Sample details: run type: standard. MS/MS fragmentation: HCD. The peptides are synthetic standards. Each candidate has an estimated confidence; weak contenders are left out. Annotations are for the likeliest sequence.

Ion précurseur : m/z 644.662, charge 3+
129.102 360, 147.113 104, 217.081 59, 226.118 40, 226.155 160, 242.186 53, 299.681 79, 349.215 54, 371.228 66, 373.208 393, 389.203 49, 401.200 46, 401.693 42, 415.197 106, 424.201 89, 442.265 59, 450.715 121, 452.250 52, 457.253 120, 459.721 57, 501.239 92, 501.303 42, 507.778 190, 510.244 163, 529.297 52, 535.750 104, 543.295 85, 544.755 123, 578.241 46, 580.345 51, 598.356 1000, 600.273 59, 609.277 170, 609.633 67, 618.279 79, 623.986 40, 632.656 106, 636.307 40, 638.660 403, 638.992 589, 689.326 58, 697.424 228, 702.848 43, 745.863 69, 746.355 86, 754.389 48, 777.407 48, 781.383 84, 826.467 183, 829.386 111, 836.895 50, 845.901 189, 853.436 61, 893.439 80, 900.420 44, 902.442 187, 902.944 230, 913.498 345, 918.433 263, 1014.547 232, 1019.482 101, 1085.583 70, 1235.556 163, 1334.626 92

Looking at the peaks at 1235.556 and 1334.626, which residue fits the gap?
Gap 99.070: valine (V), residue mass 99.068.

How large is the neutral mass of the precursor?
Using (m/z − 1.00728) × 3, the mass is 1930.964 Da.

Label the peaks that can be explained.
y5 = 598.356, precursor-NH3^3+ = 638.992, precursor-H2O^3+ = 638.660, y3 = 373.208, y1-H2O = 129.102, y8 = 913.498, b9 = 918.433, y9 = 1014.547, y17^2+ 13C = 902.944, y6 = 697.424, y9^2+ = 507.778, y16^2+ = 845.901, y17^2+ = 902.442, y7 = 826.467, b12-H2O^2+ = 609.277, b10^2+ = 510.244, b12 = 1235.556, int PK = 226.155, b11-H2O^2+ = 544.755, b9-H2O^2+ = 450.715, y8^2+ = 457.253, b8-H2O = 829.386, b8-H2O^2+ = 415.197, y1 = 147.113, b10 = 1019.482, b13 = 1334.626, b10-H2O^2+ = 501.239, b8^2+ = 424.201, b7 = 746.355, y10^2+ = 543.295, y15^2+ = 781.383, b17^2+ = 893.439, y5^2+ = 299.681, b12^2+ = 618.279, y10 = 1085.583, y14^2+ = 745.863, b3 = 371.228, int SE = 217.081, b4 = 442.265, b6 = 689.326, b9^2+ = 459.721, y6^2+ = 349.215, b2 = 242.186, int PKPE = 452.250, b5 = 529.297, y5-H2O = 580.345, y16-H2O^2+ = 836.895, int LEAS = 401.200, b9-H2O = 900.420, y4 = 501.303

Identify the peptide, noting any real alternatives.
KLEASC(cam)GTATSEVPKPEK
Probability: 99%
Other candidates: none in contention

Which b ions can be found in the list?
b2, b3, b4, b5, b6, b7, b8, b9, b10, b12, b13 and b17.

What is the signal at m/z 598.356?
Peak at m/z 598.356, assigned y5: the last 5 residues (PKPEK), charge 1+.

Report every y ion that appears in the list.
y1, y3, y4, y5, y6, y7, y8, y9, y10, y14, y15, y16 and y17.

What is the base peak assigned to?
m/z: 598.356 | Ion: y5 | Description: the last 5 residues (PKPEK), charge 1+